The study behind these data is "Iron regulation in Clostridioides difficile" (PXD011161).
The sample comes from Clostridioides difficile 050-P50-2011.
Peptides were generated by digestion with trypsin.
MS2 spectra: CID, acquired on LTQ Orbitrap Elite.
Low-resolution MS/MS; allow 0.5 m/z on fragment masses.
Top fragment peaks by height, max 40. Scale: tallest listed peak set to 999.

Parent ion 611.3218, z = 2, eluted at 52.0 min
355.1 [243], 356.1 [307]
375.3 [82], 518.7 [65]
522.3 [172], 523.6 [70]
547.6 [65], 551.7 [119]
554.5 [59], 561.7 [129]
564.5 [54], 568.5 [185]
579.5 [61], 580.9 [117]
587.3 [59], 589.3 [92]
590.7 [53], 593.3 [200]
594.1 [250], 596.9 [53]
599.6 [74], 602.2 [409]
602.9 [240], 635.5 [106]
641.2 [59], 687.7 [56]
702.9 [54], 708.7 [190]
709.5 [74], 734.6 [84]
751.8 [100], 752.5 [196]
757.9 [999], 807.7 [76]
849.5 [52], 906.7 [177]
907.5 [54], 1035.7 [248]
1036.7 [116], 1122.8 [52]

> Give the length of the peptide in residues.
Number of residues: 11.

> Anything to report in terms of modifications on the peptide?
No modifications to list.

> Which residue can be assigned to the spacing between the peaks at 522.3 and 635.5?
The match is leucine or isoleucine (L/I): gap 113.2, residue mass 113.1.

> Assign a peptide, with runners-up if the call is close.
1. VSEGDVLFVEK, 99%

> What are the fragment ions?
  602.2 p-H2O^2
  1035.7 y9
  906.7 y8
  522.3 y4
  1036.7 y9+i
  635.5 y5
  734.6 y6
  375.3 y3
  587.3 b6
  907.5 y8+i
  849.5 y7
  1122.8 y10

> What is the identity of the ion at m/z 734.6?
The ion y6 gives the peak at m/z 734.6; it corresponds to the last 6 residues (VLFVEK), charge 1+.

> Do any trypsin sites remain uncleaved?
Missed cleavages: none.

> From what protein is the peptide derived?
Large ribosomal subunit protein bL21 (rplU, Q18B24), residues 14 to 24.

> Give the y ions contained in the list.
y3, y4, y5, y6, y7, y8, y9 and y10.